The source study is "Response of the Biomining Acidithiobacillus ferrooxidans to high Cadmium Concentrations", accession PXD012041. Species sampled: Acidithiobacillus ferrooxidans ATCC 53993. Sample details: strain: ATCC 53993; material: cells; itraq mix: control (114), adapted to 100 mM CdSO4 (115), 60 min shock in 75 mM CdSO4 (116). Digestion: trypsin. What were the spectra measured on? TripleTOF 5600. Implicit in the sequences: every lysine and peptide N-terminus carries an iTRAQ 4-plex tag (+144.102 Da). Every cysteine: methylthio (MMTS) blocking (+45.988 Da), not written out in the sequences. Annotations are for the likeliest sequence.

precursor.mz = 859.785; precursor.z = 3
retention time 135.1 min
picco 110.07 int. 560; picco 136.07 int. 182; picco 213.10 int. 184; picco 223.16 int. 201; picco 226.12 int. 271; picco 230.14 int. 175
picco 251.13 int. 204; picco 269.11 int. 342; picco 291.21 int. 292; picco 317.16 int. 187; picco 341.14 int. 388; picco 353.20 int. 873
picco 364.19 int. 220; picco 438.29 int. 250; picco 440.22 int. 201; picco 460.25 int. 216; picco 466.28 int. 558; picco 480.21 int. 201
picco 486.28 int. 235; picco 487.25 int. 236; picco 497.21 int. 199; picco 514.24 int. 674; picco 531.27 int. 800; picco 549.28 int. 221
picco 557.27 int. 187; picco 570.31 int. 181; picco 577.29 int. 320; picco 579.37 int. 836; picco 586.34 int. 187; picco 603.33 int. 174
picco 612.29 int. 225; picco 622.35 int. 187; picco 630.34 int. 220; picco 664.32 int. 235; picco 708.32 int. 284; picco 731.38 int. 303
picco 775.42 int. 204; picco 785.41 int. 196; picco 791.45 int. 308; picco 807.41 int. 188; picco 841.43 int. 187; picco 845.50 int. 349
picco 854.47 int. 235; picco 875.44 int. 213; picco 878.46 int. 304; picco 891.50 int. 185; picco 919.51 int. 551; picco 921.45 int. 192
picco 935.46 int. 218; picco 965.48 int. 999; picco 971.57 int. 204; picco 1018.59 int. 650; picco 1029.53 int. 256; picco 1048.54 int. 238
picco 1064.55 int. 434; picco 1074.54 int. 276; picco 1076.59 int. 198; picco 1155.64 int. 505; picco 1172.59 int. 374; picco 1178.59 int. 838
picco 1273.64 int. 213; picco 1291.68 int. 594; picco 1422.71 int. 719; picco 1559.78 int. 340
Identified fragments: 110.07 [Imm-H], 226.12 [int PQ], 269.11 [int HM], 341.14 [int PDQ], 353.20 [b2], 438.29 [a3], 514.24 [y4-NH3], 531.27 [y4], 579.37 [b4], 630.34 [y5], 731.38 [y6], 791.45 [b6], 878.46 [y7], 919.51 [b7], 965.48 [y8], 1018.59 [b8], 1064.55 [y9], 1155.64 [b9], 1172.59 [y20-H2O²⁺], 1178.59 [y10], 1291.68 [y11], 1422.71 [y12], 1559.78 [y13]
Peptide call: AHILPDQVHMLNVSFTVPQMR
Chance of being right: 0.99
Chemical formula: C112[13C]3H185N32[15N]O30S2
Monoisotopic mass: 2576.3478 Da
Cleavages seen: 14 of 20
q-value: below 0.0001
Species: Acidithiobacillus ferrooxidans
Observed mass: 2576.333 Da
Residues whose order the peaks leave open: A1-H2, P5-D6, P18-R21